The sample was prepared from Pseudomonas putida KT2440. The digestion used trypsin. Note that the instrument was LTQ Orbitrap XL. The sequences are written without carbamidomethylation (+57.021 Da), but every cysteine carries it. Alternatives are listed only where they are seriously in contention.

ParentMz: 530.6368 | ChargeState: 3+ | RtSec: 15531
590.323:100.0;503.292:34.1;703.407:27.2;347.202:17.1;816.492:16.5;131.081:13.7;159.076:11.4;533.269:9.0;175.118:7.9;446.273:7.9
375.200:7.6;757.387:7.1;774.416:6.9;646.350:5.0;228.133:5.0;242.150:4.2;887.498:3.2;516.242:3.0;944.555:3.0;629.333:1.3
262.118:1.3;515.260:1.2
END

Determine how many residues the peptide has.
The peptide has 15 residues.

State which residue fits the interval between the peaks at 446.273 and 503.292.
The spacing comes out at 57.019. That corresponds to glycine (G), residue mass 57.021.

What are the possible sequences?
SALNFLQLLSGVATR (firm, 99%)

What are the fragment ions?
131.081 is a2, 159.076 is b2, 175.118 is y1, 228.133 is internal-LN, 242.150 is internal-LQ, 262.118 is internal-NF, 347.202 is y3, 375.200 is internal-LNF, 446.273 is y4, 503.292 is y5, 515.260 is b5-H2O, 516.242 is b5-NH3, 533.269 is b5, 590.323 is y6, 629.333 is b6-NH3, 646.350 is b6, 703.407 is y7, 757.387 is b7-NH3, 774.416 is b7, 816.492 is y8, 887.498 is b8, 944.555 is y9

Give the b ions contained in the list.
b2, b5, b6, b7 and b8.